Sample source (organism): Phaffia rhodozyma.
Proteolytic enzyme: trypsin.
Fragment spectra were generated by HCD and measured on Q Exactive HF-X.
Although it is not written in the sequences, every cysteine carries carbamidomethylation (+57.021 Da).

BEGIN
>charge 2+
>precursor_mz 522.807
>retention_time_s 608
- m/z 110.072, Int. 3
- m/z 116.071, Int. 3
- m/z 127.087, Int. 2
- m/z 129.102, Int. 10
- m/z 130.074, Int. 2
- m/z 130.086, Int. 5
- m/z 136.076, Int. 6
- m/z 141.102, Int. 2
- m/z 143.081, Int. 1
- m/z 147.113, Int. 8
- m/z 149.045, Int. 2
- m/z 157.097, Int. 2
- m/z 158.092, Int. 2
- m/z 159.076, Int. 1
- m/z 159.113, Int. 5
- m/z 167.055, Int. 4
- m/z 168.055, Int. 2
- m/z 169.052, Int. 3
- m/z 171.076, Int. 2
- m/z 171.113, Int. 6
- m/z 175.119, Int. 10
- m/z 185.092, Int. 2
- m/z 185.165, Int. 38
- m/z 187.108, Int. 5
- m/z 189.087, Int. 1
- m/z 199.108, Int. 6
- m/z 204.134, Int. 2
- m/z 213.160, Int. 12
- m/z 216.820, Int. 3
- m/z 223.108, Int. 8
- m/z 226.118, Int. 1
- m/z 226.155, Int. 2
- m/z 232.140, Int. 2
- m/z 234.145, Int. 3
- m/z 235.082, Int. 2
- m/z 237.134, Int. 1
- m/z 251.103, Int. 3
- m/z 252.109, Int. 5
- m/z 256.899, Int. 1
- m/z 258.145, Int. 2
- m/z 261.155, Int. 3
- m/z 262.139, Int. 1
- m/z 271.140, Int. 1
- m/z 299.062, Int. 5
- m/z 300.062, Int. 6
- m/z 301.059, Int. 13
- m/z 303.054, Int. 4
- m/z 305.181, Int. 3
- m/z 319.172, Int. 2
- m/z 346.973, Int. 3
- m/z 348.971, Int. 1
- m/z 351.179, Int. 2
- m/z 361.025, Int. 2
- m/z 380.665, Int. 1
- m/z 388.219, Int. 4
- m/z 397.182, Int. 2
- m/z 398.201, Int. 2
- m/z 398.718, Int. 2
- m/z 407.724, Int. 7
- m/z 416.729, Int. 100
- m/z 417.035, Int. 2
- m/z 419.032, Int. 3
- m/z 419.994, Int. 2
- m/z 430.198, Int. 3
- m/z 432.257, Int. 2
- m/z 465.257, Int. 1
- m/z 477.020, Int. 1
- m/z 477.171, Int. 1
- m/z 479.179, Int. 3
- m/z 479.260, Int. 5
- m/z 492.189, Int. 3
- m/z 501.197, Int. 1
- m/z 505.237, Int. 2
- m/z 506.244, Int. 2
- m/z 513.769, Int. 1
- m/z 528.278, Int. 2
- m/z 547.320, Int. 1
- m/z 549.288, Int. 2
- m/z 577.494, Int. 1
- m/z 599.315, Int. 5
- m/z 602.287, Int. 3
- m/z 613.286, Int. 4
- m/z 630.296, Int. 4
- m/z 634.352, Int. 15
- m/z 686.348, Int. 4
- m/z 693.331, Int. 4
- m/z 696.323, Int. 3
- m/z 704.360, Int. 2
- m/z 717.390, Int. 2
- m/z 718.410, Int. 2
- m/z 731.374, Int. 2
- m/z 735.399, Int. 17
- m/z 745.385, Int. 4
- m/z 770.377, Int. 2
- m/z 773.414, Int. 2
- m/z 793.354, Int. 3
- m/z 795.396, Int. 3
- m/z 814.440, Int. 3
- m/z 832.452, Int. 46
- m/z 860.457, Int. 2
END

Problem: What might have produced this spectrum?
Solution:
1. LVPTSK(gg)ASK (0.99)

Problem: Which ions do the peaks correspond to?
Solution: y1-H2O at 129.102 | y1-NH3 at 130.086 | y1 at 147.113 | internal AS at 159.076 | internal TS-H2O at 171.076 | internal PT-CO at 171.113 | a2 at 185.165 | internal TS at 189.087 | internal PT at 199.108 | b2 at 213.160 | y2 at 234.145 | y3 at 305.181 | y7-H2O²⁺ at 407.724 | y7²⁺ at 416.729 | internal PTSK(gg) at 528.278 | y4 at 547.320 | internal PTSK(gg)A at 599.315 | y5 at 634.352 | internal PTSK(gg)AS at 686.348 | y6-H2O at 717.390 | y6 at 735.399 | y7-H2O at 814.440 | y7 at 832.452

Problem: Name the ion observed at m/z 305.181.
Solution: The m/z 305.181 peak is y3, meaning the last 3 residues (ASK), charge 1+.